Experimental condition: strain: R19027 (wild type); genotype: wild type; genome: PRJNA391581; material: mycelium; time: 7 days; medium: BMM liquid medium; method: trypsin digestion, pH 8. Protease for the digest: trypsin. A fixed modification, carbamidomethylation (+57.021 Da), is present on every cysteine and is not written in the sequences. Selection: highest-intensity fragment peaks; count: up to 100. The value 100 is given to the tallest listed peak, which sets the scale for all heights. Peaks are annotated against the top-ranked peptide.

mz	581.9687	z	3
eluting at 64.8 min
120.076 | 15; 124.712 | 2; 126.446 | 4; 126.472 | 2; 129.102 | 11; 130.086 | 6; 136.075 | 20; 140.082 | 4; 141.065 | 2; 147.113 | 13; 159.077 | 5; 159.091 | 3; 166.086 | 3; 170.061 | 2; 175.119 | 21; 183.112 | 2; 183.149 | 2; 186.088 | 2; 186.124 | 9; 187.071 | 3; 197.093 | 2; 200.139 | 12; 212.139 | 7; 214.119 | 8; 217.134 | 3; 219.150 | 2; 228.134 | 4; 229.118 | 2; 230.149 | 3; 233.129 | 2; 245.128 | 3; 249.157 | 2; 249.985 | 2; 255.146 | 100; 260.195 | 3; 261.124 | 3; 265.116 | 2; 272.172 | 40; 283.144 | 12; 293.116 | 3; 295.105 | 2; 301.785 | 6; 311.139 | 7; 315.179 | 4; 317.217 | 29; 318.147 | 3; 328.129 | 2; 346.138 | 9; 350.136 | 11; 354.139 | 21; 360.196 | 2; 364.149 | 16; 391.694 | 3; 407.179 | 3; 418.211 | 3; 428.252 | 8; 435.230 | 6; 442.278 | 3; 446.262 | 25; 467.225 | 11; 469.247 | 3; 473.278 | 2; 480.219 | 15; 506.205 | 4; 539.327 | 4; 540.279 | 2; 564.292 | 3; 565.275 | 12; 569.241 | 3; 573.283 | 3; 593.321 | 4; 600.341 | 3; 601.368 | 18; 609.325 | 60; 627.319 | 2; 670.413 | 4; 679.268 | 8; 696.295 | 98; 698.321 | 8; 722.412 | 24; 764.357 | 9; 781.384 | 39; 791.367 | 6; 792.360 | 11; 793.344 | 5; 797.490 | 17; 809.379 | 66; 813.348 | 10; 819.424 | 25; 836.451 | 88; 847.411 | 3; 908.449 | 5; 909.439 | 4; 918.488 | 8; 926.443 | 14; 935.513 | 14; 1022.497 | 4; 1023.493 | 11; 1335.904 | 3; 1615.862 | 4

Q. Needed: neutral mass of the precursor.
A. A neutral mass of 1742.884 Da follows from (m/z − 1.00728) × 3.

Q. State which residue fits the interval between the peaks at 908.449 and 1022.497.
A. The distance between the peaks is 114.048, which fits the residue mass of asparagine (N), 114.043.

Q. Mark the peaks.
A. y1 at 147.113; y2 at 260.195; y3 at 317.217; y4 at 446.262; y5 at 609.325; y6 at 722.412; y7 at 836.451; y8 at 935.513; b3 at 354.139; b4 at 467.225; b6 at 696.295; b7 at 809.379; b8 at 908.449; b9 at 1022.497; y1-H2O at 129.102; y1-NH3 at 130.086; y4-H2O at 428.252; y7-NH3 at 819.424; y8-NH3 at 918.488; b6-NH3 at 679.268; b7-H2O at 791.367; b7-NH3 at 792.360; a7 at 781.384; internal EG-CO at 159.077; internal VN-CO at 186.124; internal EG at 187.071; internal LN-CO at 200.139; internal VN at 214.119; internal LN at 228.134; internal DL at 229.118; internal YE at 293.116; internal YEG at 350.136; internal HLND at 480.219; imm(Y) at 136.075

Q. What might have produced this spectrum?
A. SEHLNDLVNLYEGLK
Estimated confidence: 99%